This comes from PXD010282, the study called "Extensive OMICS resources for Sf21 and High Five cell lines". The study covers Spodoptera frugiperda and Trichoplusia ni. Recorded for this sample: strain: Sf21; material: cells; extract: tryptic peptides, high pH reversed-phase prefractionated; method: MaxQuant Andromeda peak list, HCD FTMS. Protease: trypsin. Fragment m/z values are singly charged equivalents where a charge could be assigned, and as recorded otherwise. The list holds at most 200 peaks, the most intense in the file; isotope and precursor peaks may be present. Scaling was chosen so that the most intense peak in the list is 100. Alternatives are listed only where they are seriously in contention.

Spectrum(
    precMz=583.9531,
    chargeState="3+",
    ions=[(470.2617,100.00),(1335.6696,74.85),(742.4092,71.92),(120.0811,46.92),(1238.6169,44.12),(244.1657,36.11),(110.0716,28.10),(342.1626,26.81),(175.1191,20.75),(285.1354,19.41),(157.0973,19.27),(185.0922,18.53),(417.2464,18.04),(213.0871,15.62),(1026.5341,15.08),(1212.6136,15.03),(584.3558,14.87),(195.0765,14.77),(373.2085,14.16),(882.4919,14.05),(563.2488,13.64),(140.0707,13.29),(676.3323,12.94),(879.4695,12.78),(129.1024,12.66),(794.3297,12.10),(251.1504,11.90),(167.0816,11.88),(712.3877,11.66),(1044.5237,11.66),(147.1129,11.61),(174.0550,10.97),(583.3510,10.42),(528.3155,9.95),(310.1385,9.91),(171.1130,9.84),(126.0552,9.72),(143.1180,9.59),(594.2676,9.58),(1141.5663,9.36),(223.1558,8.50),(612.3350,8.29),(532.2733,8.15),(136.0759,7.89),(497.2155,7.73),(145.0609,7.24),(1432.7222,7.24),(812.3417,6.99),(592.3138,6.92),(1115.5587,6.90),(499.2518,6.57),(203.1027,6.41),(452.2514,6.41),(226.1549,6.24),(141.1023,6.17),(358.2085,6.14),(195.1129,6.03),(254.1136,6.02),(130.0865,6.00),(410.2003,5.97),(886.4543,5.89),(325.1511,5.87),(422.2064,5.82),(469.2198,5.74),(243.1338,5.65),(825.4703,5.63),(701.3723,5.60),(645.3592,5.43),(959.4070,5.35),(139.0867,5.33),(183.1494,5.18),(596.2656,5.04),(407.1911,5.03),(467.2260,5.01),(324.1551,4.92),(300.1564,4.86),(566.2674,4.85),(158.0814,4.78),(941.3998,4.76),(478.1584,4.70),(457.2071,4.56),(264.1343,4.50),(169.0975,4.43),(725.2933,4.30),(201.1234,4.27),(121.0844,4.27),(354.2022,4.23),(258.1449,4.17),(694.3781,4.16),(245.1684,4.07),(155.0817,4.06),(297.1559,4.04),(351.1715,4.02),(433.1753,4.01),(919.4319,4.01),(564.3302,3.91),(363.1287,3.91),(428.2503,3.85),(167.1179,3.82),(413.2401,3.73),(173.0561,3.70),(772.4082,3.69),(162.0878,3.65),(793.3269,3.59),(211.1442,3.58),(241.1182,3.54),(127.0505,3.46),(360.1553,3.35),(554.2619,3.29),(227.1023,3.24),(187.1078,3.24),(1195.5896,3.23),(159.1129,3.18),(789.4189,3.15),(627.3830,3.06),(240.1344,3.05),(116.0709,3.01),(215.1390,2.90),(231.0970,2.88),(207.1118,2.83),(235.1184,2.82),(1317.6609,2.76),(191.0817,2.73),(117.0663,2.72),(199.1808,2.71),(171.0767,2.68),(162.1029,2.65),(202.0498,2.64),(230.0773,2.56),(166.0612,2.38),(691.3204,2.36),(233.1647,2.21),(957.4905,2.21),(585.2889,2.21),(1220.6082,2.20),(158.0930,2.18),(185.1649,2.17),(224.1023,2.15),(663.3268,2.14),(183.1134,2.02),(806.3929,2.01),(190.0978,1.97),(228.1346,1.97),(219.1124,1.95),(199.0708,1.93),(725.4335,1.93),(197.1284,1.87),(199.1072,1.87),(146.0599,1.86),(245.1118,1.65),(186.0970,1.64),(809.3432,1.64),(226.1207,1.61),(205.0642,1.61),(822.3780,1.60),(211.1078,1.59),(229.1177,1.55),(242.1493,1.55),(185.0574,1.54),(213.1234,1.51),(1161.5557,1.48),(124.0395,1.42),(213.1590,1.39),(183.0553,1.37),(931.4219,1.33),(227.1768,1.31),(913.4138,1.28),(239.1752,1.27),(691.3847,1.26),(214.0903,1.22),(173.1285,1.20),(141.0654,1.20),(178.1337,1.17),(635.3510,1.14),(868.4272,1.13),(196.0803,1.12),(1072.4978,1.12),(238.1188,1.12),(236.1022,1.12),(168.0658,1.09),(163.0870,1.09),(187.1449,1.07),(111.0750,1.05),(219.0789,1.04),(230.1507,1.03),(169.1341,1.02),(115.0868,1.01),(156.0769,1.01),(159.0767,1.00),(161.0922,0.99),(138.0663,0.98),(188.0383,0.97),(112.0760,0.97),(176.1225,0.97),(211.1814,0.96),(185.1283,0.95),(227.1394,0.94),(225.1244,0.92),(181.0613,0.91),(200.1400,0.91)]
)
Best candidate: ETSPPPDFHPLDLER
Reliability: confident, 99%
Competing matches: -
Mass error: +0.3 ppm; Species: Spodoptera frugiperda; Residues the ladder does not order: E1-T2, L13-E14
Annotated peaks:
m/z 175.1191: y(1) +R
m/z 417.2464: y(3) +LE
m/z 532.2733: y(4) +D
m/z 645.3592: y(5) +L
m/z 742.4092: y(6) +P
m/z 879.4695: y(7) +H
m/z 1026.5341: y(8) +F
m/z 1141.5663: y(9) +D
m/z 1238.6169: y(10) +P
m/z 1335.6696: y(11) +P
m/z 1432.7222: y(12) +P
m/z 231.0970: b(2) +ET
m/z 158.0930: y(1)-NH3
m/z 1220.6082: y(10)-H2O
m/z 1317.6609: y(11)-H2O
m/z 213.0871: b(2)-H2O
m/z 203.1027: a(2)
m/z 310.1385: internal PPD
m/z 360.1553: internal PDF
m/z 407.1911: internal PPPD
m/z 457.2071: internal PPDF
m/z 497.2155: internal PDFH
m/z 554.2619: internal PPPDF
m/z 594.2676: internal PPDFH
m/z 691.3204: internal PPPDFH
m/z 110.0716: immonium H
m/z 120.0811: immonium F
m/z 111.0750: immonium H 13C
m/z 121.0844: immonium F 13C
m/z 176.1225: y(1) 13C
m/z 214.0903: b(2)-H2O 13C